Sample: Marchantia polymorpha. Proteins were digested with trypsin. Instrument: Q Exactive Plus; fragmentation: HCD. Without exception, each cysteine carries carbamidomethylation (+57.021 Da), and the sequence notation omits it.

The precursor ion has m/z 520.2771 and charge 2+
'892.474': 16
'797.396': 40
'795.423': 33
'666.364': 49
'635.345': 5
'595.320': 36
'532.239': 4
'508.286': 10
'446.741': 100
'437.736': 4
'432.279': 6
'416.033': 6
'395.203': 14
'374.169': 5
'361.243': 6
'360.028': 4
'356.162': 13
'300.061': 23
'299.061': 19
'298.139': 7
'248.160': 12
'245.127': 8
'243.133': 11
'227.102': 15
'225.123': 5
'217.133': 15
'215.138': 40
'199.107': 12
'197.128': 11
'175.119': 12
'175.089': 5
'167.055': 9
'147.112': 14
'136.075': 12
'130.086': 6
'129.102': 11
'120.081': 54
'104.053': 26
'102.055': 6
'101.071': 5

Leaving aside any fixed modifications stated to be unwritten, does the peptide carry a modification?
No, none.

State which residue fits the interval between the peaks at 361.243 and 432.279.
Delta = 71.036; match: alanine (A) (residue mass 71.037).

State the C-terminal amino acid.
K (lysine).

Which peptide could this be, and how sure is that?
FPEAYALTK
Probability: 0.99
Could also be: none found

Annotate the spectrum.
147.112 is y1, 248.160 is y2, 361.243 is y3, 432.279 is y4, 795.423 is y7, 892.474 is y8, 446.741 is y8^2, 245.127 is b2, 374.169 is b3, 129.102 is y1-18, 130.086 is y1-17, 437.736 is y8-18^2, 356.162 is b3-18, 217.133 is a2, 197.128 is int. LT-18, 199.107 is int. PE-28, 215.138 is int. LT, 227.102 is int. PE, 298.139 is int. PEA, 532.239 is int. PEAYA, 102.055 is imm(E), 120.081 is imm(F), 136.075 is imm(Y)

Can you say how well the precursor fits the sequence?
Since the calculated m/z is 520.2766, the error works out to +1.0 ppm.

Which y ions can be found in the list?
y1, y2, y3, y4, y7 and y8.

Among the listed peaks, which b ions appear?
b2 and b3.

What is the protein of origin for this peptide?
Signal recognition particle subunit SRP68 (Mp_1g14730, A0AAF6AQ81), residues 442 to 450 (shared; other genes: 1).